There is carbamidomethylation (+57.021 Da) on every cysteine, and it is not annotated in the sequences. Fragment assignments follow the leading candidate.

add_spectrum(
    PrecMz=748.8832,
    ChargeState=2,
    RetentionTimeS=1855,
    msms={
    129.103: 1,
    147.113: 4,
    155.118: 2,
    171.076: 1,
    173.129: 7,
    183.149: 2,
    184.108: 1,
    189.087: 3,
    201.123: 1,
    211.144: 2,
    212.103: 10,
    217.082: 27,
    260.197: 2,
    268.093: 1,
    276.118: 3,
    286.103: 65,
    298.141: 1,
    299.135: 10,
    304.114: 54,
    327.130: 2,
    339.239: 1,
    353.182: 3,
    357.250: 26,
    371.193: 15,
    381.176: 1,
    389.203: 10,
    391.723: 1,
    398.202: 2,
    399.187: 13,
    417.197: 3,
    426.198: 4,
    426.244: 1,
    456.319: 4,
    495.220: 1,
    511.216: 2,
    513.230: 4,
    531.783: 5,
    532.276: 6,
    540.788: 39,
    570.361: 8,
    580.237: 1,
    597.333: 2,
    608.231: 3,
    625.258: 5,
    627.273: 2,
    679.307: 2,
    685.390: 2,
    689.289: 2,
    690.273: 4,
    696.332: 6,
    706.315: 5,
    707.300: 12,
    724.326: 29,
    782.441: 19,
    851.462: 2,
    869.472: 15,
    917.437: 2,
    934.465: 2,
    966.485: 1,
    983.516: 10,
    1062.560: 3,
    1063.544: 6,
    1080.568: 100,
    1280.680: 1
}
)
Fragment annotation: 129.103 = y1-H2O+ | 147.113 = y1+ | 173.129 = int. SI-CO | 183.149 = int. IP-CO | 184.108 = int. PN-CO | 189.087 = a2+ | 201.123 = int. SI | 211.144 = int. IP | 212.103 = int. PN | 217.082 = b2+ | 260.197 = y2+ | 276.118 = a3+ | 286.103 = b3-H2O+ | 299.135 = int. PNS | 304.114 = b3+ | 327.130 = int. PDN | 339.239 = y3-H2O+ | 357.250 = y3+ | 389.203 = a4+ | 391.723 = y7++ | 399.187 = b4-H2O+ | 417.197 = b4+ | 426.198 = int. PDNV | 456.319 = y4+ | 511.216 = int. PNSPD | 531.783 = y10-H2O++ | 532.276 = y10-NH3++ | 540.788 = y10++ | 570.361 = y5+ | 597.333 = y11++ | 625.258 = int. PNSPDN | 685.390 = y6+ | 782.441 = y7+ | 851.462 = y8-H2O+ | 869.472 = y8+ | 966.485 = y9-NH3+ | 983.516 = y9+ | 1062.560 = y10-H2O+ | 1063.544 = y10-NH3+ | 1080.568 = y10+ | 1280.680 = y12+
Peptide: TDSIPNSPDNVPLK - very high
Mass error: +0.0 ppm | Bonds covered: 12 of 13 | Order taken from the database: T1-D2

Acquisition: Sample details: run type: standard. Frag. method: HCD. These are synthetic peptides, not a digest.